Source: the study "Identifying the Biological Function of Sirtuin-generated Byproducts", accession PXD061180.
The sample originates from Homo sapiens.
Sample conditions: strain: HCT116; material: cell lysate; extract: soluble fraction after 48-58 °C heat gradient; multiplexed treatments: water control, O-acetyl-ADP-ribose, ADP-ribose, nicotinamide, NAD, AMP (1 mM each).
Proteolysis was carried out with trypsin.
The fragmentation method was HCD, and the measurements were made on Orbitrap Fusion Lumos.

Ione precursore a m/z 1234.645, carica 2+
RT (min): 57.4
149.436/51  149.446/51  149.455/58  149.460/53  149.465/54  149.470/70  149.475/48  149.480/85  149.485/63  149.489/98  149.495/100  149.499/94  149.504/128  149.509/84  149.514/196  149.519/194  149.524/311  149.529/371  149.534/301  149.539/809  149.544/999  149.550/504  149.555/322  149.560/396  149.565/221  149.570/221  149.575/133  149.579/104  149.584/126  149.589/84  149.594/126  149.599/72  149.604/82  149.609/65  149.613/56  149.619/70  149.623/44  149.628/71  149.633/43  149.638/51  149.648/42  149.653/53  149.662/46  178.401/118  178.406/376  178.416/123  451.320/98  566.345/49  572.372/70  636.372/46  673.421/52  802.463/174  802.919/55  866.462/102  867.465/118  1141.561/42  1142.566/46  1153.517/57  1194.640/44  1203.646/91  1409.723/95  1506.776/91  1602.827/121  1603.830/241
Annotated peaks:
  451.320 y1
  566.345 y2
  572.372 b3-CH4SO
  636.372 b3
  673.421 b4-CH4SO
  802.463 b5-CH4SO
  866.462 b5
  1141.561 y6
  1142.566 y6 iso1
  1602.827 y11
Match: (tmtpro)-M(ox)LATEPPPGITC(cam)WQDK(tmtpro)
Reliability: tentative